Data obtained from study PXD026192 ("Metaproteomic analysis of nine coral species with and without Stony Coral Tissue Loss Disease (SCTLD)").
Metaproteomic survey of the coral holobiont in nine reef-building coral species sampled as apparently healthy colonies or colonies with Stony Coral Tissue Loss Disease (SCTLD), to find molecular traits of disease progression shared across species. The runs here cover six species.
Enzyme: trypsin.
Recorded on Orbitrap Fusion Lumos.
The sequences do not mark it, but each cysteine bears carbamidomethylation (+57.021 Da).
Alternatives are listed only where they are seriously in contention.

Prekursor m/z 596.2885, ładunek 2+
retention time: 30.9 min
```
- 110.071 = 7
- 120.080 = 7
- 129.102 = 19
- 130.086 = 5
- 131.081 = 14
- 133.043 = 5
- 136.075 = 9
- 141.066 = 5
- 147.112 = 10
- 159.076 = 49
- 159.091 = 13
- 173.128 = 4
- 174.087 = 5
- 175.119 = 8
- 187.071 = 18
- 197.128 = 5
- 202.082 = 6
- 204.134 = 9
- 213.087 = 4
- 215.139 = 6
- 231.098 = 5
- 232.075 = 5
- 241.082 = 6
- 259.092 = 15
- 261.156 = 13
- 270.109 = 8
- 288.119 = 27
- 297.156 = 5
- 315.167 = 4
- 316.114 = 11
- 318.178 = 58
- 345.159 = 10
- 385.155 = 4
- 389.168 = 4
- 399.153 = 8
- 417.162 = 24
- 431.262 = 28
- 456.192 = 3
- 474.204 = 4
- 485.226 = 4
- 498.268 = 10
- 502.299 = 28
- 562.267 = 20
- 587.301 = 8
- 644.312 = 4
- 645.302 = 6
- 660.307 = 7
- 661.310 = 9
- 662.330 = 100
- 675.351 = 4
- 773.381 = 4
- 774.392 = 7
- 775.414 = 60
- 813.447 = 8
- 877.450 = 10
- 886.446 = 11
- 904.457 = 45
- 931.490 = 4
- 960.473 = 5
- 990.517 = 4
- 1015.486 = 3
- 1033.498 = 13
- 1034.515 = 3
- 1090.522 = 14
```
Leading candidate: unassigned